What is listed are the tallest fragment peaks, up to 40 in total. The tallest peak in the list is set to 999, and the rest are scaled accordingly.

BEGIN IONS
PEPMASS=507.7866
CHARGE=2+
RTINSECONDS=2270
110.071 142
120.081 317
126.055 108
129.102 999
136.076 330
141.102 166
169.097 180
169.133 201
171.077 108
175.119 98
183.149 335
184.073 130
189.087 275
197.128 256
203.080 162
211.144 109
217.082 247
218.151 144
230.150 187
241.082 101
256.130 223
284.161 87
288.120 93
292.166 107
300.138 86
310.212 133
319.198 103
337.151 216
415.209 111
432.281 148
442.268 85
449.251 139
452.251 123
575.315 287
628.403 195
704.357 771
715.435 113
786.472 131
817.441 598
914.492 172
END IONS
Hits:
1) MPASPVLTKA: 0.90
Modifications: none | Molecular formula: C45H79N11O13S | Calculated mass: 1013.5580 Da | Mass error: +0.7 ppm | Matched intensity: 12% | Protein match: Fibronectin type-III domain-containing protein 3A (FNDC3A, Q9Y2H6) | Residues: 469-478 | Species: Homo sapiens | Residues the ladder does not order: P5-V6, K9-A10
Fragment matches: y2 218.151, y3 319.198, y4 432.281, y6 628.403, y7 715.435, y8 786.472, y9²⁺ 442.268, b3 300.138

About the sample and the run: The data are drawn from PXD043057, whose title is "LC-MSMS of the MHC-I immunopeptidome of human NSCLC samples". Organism of origin: Homo sapiens. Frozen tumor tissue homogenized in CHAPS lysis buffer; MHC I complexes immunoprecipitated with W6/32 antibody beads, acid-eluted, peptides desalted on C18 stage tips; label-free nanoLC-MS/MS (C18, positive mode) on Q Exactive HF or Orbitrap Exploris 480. Conditions of this sample: material: lung tumor tissue; clinical group: non-small cell lung carcinoma; extract: MHC class I immunoprecipitation (W6/32), eluted peptides. The peptides were measured without protease digestion.